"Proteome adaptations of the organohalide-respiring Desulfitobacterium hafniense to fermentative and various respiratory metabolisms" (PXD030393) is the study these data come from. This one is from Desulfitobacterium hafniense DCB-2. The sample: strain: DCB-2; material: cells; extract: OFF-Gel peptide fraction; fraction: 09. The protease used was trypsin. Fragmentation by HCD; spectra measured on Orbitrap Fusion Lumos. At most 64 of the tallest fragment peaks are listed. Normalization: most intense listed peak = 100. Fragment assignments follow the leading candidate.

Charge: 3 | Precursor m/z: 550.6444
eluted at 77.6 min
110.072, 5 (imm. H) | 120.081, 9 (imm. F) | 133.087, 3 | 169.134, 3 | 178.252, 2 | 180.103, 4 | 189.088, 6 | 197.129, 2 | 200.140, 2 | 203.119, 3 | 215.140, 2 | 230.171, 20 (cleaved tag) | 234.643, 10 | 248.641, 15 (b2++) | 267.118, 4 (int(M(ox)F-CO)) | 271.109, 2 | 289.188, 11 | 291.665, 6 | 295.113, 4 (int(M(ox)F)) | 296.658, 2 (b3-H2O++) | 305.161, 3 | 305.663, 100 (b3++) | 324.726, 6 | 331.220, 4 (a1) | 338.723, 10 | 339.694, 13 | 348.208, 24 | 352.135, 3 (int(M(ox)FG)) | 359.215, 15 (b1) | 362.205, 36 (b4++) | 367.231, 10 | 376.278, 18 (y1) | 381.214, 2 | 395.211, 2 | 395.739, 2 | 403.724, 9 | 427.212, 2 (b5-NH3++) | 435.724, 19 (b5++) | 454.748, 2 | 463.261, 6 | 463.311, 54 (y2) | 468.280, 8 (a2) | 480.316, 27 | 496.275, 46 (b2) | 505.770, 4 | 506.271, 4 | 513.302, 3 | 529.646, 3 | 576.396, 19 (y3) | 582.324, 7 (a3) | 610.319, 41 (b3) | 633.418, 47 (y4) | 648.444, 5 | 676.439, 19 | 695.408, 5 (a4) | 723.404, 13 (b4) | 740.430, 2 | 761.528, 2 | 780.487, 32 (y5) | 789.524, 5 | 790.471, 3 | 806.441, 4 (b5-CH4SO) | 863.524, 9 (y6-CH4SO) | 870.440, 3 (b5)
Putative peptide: (tmt)-EHNLM(ox)FGLSK(tmt) 99%
Mods: a TMT 6/10/11-plex tag on the N-terminus, oxidation on M5 and a TMT 6/10/11-plex tag on K10
Formula: C68[13C]8H122N16[15N]2O20S
Theoretical neutral mass: 1648.9013 Da
Precursor error: +6.1 ppm
Matched intensity: 71%
Cleavages seen: 9 of 9
Neutral mass: 1648.911 Da